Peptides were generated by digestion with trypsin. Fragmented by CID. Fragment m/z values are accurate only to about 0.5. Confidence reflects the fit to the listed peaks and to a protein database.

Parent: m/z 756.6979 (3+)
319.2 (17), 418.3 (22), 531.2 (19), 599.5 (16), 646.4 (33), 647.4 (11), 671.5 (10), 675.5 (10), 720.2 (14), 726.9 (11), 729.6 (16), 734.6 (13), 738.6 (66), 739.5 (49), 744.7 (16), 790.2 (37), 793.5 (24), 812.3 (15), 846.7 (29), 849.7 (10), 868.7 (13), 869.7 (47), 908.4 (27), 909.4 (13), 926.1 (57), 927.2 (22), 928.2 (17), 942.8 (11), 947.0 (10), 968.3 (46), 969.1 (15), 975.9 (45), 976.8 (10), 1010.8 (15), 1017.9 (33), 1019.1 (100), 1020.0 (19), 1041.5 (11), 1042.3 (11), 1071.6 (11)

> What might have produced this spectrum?
* SFVNEITKYDYDFDLVSGR [very high, 99%]

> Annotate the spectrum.
y3 (319.2), y4 (418.3), y5 (531.2), b10^2 (599.5), y6 (646.4), y6 iso1 (647.4), y11^2 (675.5), b12^2 (738.6), y13^2 (790.2), y7 (793.5), b13^2 (812.3), y14^2 (846.7), b14^2 (869.7), y8 (908.4), y8 iso1 (909.4), b15^2 (926.1), y16^2 (968.3), b16^2 (975.9), y17^2 (1017.9), b17^2 (1019.1), y9 (1071.6)

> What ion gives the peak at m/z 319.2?
m/z 319.2: y3, the last 3 residues (SGR), charge 1+.

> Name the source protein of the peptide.
PTS HPr component phosphorylation site (SAMN02745229_02080, A0A1M5Z8X4, Butyrivibrio fibrisolvens), residues 16 to 34.

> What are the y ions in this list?
y3, y4, y5, y6, y7, y8, y9, y11, y13, y14, y16 and y17.